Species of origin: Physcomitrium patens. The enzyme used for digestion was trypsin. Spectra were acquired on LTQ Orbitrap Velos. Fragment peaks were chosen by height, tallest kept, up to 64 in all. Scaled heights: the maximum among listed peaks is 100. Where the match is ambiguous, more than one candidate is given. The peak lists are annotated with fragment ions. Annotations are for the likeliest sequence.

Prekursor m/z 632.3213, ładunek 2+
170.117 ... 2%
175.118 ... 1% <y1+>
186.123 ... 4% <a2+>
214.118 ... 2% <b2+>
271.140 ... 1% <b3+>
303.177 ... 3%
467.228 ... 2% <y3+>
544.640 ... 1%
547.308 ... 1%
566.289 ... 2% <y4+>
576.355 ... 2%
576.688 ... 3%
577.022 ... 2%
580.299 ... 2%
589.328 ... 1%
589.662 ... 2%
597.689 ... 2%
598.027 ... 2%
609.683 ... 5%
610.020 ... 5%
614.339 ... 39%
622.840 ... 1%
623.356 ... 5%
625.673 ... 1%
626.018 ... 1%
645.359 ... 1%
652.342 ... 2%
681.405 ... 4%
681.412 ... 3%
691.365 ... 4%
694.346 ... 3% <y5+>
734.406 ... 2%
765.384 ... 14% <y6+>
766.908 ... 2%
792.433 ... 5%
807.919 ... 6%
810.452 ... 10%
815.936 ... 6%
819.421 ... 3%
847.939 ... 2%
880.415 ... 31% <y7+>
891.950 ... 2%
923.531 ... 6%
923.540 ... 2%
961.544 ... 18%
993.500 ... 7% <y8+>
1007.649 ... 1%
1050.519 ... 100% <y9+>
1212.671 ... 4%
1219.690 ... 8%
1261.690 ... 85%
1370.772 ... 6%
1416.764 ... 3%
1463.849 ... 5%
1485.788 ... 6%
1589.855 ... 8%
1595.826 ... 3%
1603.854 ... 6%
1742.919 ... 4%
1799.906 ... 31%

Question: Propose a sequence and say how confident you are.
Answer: NVGIDAQVYER
Assignment confidence: confident, 99%

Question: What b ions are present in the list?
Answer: b2 and b3.